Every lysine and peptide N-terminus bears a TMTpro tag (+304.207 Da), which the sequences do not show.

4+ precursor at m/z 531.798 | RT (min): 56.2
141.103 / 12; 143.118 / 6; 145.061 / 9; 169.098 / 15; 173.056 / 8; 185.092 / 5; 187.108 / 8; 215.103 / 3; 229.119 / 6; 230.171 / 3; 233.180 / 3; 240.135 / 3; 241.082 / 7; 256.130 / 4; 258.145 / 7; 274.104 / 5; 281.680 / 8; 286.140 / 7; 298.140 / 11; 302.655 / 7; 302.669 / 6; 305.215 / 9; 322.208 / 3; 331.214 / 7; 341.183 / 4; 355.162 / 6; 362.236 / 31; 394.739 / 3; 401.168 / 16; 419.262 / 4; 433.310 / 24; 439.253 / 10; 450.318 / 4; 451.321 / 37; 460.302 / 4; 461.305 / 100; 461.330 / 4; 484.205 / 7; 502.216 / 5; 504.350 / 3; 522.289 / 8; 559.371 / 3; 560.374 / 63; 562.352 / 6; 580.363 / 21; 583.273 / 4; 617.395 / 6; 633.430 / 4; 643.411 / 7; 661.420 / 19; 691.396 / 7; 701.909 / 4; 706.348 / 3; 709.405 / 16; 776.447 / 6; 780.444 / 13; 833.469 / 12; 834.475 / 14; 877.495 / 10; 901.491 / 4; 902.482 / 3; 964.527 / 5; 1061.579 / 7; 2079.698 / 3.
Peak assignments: [(451.321, "y1+ +K"), (580.363, "y2+ +E"), (709.405, "y3+ +E"), (780.444, "y4+ +A"), (877.495, "y5+ +P"), (439.253, "y5++"), (964.527, "y6+ +S"), (362.236, "b1+ +G"), (461.305, "b2+ +V"), (560.374, "b3+ +V"), (661.420, "b4+ +T"), (776.447, "b5+ +N[Deamidated]"), (833.469, "b6+ +G"), (1061.579, "b8+ +LD"), (562.352, "y2-H2O+"), (281.680, "y2-H2O++"), (691.396, "y3-H2O+"), (643.411, "b4-H2O+"), (433.310, "a2+"), (633.430, "a4+"), (141.103, "PA-CO internal"), (145.061, "N[Deamidated]G-CO internal"), (169.098, "PA internal"), (173.056, "N[Deamidated]G internal"), (185.092, "SP internal"), (187.108, "VS internal"), (215.103, "DV internal"), (229.119, "LD internal"), (256.130, "SPA internal"), (274.104, "TN[Deamidated]G internal"), (286.140, "N[Deamidated]GL internal"), (298.140, "PAE internal"), (401.168, "N[Deamidated]GLD internal"), (305.215, "cleaved tag")]
Best candidate: GVVTN[Deamidated]GLDVSPAEEK
Conf.: 99%
Mods: deamidation on N5
Elemental formula: C80[13C]14H156N18[15N]4O32
Calculated mass: 2123.1607 Da
Intensity explained: 78%
Cleavages seen: 13 of 14
Protein's organism: Mus musculus
Order taken from the database: L7-D8

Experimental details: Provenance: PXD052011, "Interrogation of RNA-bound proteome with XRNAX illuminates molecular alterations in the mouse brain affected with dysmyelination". Material from Mus musculus was analysed. The study used XRNAX RNA-protein interactome capture after UV crosslinking of mouse brain homogenates to profile RNA-bound proteins in dysmyelinated (shiverer) brain compared with wild type, alongside whole brain proteomics. Homogenization by cryo-pulverization or Dounce homogenization was also compared. Samples were TMT-multiplexed, so each run holds several conditions. Trizol phase separation; XRNAX interphase extraction after 254 nm UV crosslinking, silica purification, RNase A; trypsin digestion, on-column TMT labelling, high-pH fractionation; nano-LC PepMap C18, Q Exactive HF-X, HCD, data-dependent acquisition. Recorded for this sample: material: whole brain. Protease: trypsin. Instrument = Q Exactive HF-X; fragmentation = HCD.